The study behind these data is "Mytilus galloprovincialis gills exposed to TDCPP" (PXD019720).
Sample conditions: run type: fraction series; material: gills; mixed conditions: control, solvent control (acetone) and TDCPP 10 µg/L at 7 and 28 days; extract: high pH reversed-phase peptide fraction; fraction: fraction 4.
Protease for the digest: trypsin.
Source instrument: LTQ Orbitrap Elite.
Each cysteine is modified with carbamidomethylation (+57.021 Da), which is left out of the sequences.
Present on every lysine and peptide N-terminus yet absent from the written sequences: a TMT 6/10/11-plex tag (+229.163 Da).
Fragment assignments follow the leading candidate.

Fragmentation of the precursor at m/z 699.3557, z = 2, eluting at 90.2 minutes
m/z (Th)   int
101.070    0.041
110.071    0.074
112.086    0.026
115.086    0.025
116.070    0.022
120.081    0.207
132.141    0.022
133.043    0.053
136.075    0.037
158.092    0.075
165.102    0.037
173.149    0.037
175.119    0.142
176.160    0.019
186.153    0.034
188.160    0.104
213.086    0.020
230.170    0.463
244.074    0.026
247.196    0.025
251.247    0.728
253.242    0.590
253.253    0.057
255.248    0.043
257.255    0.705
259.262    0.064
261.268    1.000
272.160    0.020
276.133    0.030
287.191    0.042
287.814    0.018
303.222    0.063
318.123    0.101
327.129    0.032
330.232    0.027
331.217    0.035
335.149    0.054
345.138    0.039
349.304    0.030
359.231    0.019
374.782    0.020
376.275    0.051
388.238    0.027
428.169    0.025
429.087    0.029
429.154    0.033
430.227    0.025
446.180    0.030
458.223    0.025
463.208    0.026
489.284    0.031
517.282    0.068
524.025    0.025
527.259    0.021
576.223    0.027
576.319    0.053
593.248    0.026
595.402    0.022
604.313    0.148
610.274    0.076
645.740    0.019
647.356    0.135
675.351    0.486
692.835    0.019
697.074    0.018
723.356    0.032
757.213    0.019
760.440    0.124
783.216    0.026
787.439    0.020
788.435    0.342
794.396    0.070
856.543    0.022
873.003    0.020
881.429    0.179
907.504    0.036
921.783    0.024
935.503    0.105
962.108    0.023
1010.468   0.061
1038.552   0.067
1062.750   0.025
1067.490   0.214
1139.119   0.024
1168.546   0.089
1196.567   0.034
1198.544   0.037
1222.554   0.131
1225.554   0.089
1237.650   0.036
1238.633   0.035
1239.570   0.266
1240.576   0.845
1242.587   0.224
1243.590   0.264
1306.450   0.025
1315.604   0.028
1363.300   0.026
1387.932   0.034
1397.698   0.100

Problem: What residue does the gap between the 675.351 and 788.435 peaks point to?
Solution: A difference of 113.084 is observed; it matches leucine or isoleucine (L/I), residue mass 113.084.

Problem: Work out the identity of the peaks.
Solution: immonium Q = 101.070 | immonium R-NH3 = 112.086 | immonium F = 120.081 | immonium C(cam) = 133.043 | y1-NH3+ = 158.092 | y1+ = 175.119 | whole tag = 230.170 | internal SAL = 272.160 | a1+ = 303.222 | y2-NH3+ = 318.123 | b1+ = 331.217 | y2+ = 335.149 | internal GESA = 345.138 | b2+ = 388.238 | y3-NH3+ = 446.180 | y3+ = 463.208 | a3+ = 489.284 | b3+ = 517.282 | a4+ = 576.319 | y4-NH3+ = 593.248 | b4+ = 604.313 | y4+ = 610.274 | a5+ = 647.356 | b5+ = 675.351 | y5+ = 723.356 | a6+ = 760.440 | b6+ = 788.435 | y6+ = 794.396 | y7+ = 881.429 | a7+ = 907.504 | b7+ = 935.503 | y8+ = 1010.468 | y9+ = 1067.490 | precursor+ = 1397.698

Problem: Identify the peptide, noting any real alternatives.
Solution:
#1 TGESALFQCR, probability 99%